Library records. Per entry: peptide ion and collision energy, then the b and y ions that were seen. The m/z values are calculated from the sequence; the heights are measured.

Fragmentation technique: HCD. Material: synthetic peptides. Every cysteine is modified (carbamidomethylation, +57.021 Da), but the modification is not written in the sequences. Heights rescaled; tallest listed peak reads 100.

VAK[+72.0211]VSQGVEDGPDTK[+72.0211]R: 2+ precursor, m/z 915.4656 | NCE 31
171.1128 4 = b2
175.1190 7 = y1
371.2289 100 = b3
375.2350 3 = y2
470.2973 11 = b4
476.2827 15 = y3
543.2773 1 = b10(2+)
557.3293 2 = b5
591.3097 1 = y4
637.3046 1 = y11(2+)
680.8206 1 = y12(2+)
685.3879 3 = b6
688.3624 6 = y5
728.3517 1 = b14(2+)
730.3548 1 = y13(2+)
742.4094 4 = b7
745.3839 35 = y6
830.4128 2 = y14(2+)
841.4778 1 = b8
860.4108 13 = y7
865.9314 1 = y15(2+)
970.5204 1 = b9
989.4534 23 = y8
1085.5474 1 = b10
1088.5219 8 = y9
1142.5688 1 = b11
1145.5433 30 = y10
1273.6019 5 = y11
1354.6486 1 = b13
1360.6339 43 = y12
1459.7023 11 = y13
1659.8184 1 = y14
1730.8556 1 = y15

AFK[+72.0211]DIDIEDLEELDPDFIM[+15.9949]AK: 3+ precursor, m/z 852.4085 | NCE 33
147.1128 23 = y1
218.1499 18 = y2
365.1853 32 = y3
419.2124 27 = y7(2+)
419.2289 9 = b3
438.2291 11 = b7(2+)
478.2694 17 = y4
534.2559 33 = b4
625.3378 32 = y5
647.3399 20 = b5
762.3668 45 = b6
837.4175 100 = y7
875.4509 41 = b7
952.4445 42 = y8
1065.5286 14 = y9
1119.5204 34 = b9
1194.5710 12 = y10

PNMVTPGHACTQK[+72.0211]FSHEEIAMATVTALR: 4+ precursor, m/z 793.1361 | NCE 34
175.1190 28 = y1
212.1030 100 = b2
288.2030 7 = y2
343.1435 45 = b3
359.2401 6 = y3
417.7000 8 = b8(2+)
442.2119 13 = b4
460.2878 27 = y4
559.3562 12 = y5
660.4039 32 = y6
721.3770 11 = y13(2+)
731.4410 51 = y7
764.8931 6 = y14(2+)
834.3927 5 = b8
844.0774 7 = y22(3+)
862.4815 55 = y8
933.5186 62 = y9
1046.6027 32 = y10
1053.0385 5 = y18(2+)
1175.6453 32 = y11
1265.6125 6 = y22(2+)
1304.6879 34 = y12
1441.7468 12 = y13
1528.7788 12 = y14
1675.8472 7 = y15

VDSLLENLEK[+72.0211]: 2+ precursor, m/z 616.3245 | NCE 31
215.1026 99 = b2
302.1347 53 = b3
348.1765 28 = y2
352.6767 1 = y5(2+)
409.2187 2 = y6(2+)
415.2187 5 = b4
461.2606 16 = y3
465.7608 1 = y7(2+)
528.3028 4 = b5
575.3035 28 = y4
657.3454 1 = b6
704.3461 62 = y5
771.3883 2 = b7
817.4302 100 = y6
884.4724 2 = b8
930.5142 19 = y7
1013.5150 1 = b9
1017.5463 67 = y8
1132.5732 39 = y9

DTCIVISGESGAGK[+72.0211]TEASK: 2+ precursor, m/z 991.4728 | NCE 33
147.1128 24 = y1
234.1448 21 = y2
535.2722 59 = y5
792.4098 54 = y7
1007.5004 59 = y10
1136.5430 22 = y11
1193.5645 67 = y12
1280.5964 100 = y13
1393.6805 90 = y14
1492.7489 38 = y15

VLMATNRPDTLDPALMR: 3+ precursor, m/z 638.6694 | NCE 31
175.1190 16 = y1
210.1254 1 = y3(2+)
213.1598 56 = b2
294.1703 9 = y5(2+)
306.1594 1 = y2
344.2002 5 = b3
351.6838 1 = y6(2+)
415.2374 1 = b4
419.2435 1 = y3
490.2806 3 = y4
587.3334 100 = y5
642.8401 1 = y11(2+)
664.3373 1 = b12(2+)
699.8616 5 = y12(2+)
702.3604 3 = y6
750.3854 13 = y13(2+)
785.9039 45 = y14(2+)
815.4444 3 = y7
851.4242 78 = y15(2+)
870.4446 2 = b16(2+)
907.9662 13 = y16(2+)
916.4921 5 = y8
1031.5190 1 = y9
1099.5564 1 = b10
1128.5718 8 = y10
1327.6675 1 = b12
1398.7158 1 = y12

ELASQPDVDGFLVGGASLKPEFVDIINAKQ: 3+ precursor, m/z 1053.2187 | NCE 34
138.0893 1 = y2(2+)
147.0764 14 = y1
243.1339 100 = b2
275.1714 49 = y2
314.1711 40 = b3
346.2085 24 = y3
401.2031 13 = b4
460.2514 46 = y4
529.2617 12 = b5
573.3355 24 = y5
637.3430 2 = y11(2+)
686.4196 19 = y6
801.4465 18 = y7
801.4485 18 = y14(2+)
840.4098 1 = b8
865.4778 1 = y16(2+)
893.9885 8 = y17(2+)
900.5149 4 = y8
943.5227 11 = y18(2+)
1000.0648 8 = y19(2+)
1012.4582 1 = b10
1047.5834 6 = y9
1073.5990 1 = y20(2+)
1102.1097 13 = y21(2+)
1159.6232 10 = y22(2+)
1176.6259 3 = y10
1179.1049 5 = b23(2+)
1209.1573 7 = y23(2+)
1266.6709 2 = y24(2+)
1273.6787 72 = y11
1315.1973 41 = y25(2+)
1401.7737 17 = y12
1514.8577 7 = y13
1601.8898 7 = y14
1672.9269 2 = y15
1729.9484 6 = y16
1786.9697 26 = y17
1886.0382 9 = y18
1999.1222 3 = y19

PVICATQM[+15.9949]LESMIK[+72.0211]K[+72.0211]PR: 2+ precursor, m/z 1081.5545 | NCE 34
175.1190 28 = y1
197.1284 100 = b2
272.1717 46 = y2
310.2125 31 = b3
472.2878 31 = y3
672.4039 34 = y4
785.4880 14 = y5
916.5284 15 = y6
1003.5605 42 = y7
1132.6030 43 = y8
1245.6871 44 = y9
1392.7225 11 = y10
1520.7811 6 = y11
1621.8287 7 = y12
1692.8658 6 = y13